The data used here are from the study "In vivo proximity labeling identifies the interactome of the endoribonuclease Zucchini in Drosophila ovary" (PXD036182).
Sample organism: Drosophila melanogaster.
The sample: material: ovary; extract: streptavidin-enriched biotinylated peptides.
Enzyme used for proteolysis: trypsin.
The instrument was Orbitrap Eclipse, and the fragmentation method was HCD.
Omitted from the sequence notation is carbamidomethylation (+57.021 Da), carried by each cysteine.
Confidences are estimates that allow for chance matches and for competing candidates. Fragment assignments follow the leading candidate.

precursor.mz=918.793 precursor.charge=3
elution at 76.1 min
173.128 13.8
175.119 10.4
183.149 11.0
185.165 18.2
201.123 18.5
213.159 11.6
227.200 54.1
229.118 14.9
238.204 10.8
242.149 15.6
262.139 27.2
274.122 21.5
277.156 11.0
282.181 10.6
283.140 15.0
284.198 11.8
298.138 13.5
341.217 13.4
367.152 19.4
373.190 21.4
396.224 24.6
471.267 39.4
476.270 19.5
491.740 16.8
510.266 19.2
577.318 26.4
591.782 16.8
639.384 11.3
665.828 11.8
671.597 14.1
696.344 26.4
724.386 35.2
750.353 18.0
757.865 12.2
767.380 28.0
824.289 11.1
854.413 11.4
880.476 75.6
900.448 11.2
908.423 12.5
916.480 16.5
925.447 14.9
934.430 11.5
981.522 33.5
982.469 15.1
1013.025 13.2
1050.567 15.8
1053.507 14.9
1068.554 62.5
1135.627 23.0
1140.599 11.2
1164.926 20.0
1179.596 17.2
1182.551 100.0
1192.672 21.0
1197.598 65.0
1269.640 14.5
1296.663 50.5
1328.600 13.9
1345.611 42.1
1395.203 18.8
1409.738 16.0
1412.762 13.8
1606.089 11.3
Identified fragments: 185.165 [int. IV-CO] | 201.123 [int. VE-CO] | 213.159 [int. IV] | 229.118 [int. VE] | 262.139 [y2] | 277.156 [int. YI] | 283.140 [b3] | 396.224 [b4] | 476.270 [y4] | 510.266 [b5] | 577.318 [y5] | 696.344 [b6] | 724.386 [y6] | 750.353 [b7-NH3] | 767.380 [b7] | 854.413 [b8] | 880.476 [y8] | 908.423 [b9-NH3] | 925.447 [b9] | 981.522 [y9] | 982.469 [b10] | 1053.507 [b11] | 1068.554 [y10] | 1179.596 [y11-H2O] | 1182.551 [b12] | 1197.598 [y11] | 1296.663 [y12] | 1345.611 [b13] | 1409.738 [y13]
Candidate peptides:
  PANINWASAGAEYIVESTGVFTTIDK: 0.99
Modified residues: none; Molecular formula: C124H188N30O41; Intensity explained: 59%; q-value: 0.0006; Protein: Glyceraldehyde-3-phosphate dehydrogenase 2 (Gapdh2, P07487); Position in protein: 79-104; Residues the ladder does not order: P1-N3, G19-V20, T23-I24, D25-K26